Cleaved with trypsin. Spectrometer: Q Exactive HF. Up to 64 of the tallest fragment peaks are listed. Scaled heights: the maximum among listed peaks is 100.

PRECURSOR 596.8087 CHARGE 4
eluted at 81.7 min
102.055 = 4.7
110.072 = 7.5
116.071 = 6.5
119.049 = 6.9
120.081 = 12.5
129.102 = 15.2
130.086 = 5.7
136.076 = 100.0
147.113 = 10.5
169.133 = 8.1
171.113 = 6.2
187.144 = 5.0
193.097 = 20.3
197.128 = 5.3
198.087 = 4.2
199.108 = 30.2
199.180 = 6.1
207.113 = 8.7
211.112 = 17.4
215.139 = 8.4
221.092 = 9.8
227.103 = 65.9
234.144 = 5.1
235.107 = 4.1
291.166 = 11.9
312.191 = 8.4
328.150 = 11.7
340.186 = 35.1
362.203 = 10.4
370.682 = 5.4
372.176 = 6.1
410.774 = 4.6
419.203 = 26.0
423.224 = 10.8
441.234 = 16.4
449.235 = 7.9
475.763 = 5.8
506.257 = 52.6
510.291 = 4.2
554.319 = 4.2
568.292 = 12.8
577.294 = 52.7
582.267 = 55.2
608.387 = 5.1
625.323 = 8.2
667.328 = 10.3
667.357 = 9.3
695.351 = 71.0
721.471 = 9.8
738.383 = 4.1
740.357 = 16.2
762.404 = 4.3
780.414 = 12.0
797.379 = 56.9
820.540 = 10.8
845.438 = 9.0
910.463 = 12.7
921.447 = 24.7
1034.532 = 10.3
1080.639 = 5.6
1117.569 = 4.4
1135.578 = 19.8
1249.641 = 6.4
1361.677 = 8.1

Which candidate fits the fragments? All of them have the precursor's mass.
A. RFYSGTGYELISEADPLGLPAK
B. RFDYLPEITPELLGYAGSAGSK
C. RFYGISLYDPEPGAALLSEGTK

B
Matched b and y ions by option: 1 for A, 22 for B and 1 for C.

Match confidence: 0.99
Fragment annotation: [(147.113, "y1"), (234.144, "y2"), (291.166, "y3"), (362.203, "y4"), (449.235, "y5"), (506.257, "y6"), (577.294, "y7"), (740.357, "y8"), (370.682, "y8++"), (797.379, "y9"), (910.463, "y10"), (1249.641, "y13"), (625.323, "y13++"), (845.438, "y17++"), (419.203, "b3"), (582.267, "b4"), (695.351, "b5"), (921.447, "b7"), (1034.532, "b8"), (1135.578, "b9"), (568.292, "b9++"), (1361.677, "b11"), (129.102, "y1-H2O"), (130.086, "y1-NH3"), (1117.569, "b9-H2O"), (667.357, "a5"), (171.113, "internal-LG"), (187.144, "internal-IT-CO"), (193.097, "internal-GY-CO"), (197.128, "internal-IT-H2O"), (199.108, "internal-TP"), (207.113, "internal-YA-CO"), (215.139, "internal-IT"), (221.092, "internal-GY"), (227.103, "internal-PE"), (235.107, "internal-YA"), (312.191, "internal-ITP"), (328.150, "internal-TPE"), (340.186, "internal-LPE"), (441.234, "internal-PEIT"), (510.291, "internal-PELLG"), (667.328, "internal-PEITPE"), (102.055, "immonium E"), (120.081, "immonium F"), (136.076, "immonium Y")]